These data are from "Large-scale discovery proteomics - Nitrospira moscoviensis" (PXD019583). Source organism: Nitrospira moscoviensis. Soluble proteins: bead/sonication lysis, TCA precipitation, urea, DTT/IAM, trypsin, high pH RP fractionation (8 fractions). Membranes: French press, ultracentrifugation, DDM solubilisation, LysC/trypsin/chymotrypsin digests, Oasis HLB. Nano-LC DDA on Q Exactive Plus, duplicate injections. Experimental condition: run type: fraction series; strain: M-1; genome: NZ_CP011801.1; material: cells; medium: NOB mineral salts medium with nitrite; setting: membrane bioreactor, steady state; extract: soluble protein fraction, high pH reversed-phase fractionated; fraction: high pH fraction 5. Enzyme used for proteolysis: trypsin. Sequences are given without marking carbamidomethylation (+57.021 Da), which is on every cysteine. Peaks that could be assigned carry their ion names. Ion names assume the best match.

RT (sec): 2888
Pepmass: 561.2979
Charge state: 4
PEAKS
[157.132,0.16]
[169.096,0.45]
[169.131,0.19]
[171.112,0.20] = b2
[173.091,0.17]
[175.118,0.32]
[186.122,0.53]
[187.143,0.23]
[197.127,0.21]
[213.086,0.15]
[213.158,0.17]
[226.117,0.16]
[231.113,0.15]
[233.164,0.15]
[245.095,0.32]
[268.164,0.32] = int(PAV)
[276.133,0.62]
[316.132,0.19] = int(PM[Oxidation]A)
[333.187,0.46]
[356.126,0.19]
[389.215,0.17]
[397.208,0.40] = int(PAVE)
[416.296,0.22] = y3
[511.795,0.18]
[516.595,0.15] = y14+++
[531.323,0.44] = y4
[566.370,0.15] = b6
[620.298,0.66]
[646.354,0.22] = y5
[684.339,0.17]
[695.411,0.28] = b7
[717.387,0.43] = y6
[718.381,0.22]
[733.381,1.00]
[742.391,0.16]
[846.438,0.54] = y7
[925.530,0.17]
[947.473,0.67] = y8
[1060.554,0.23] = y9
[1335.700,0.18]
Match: IGKPAVEPM[Oxidation]ATALTEADDRLK
Estimated probability: 0.99
PTMs: oxidation on M9; Monoisotopic mass: 2241.1675 Da; Precursor mass error: -2.2 ppm; Explained intensity: 37%; Protein's organism: Nitrospira moscoviensis; Neutral mass: 2241.162 Da; Order not fixed by the main ion series: I1-G2, K3-V6, P8-A12, R19-K21
Probably mixed in: GAFILTADGTR (2+), giving y1 175.118, b3 276.133, y3 333.187, b4 389.215, y6 620.298, y7 733.381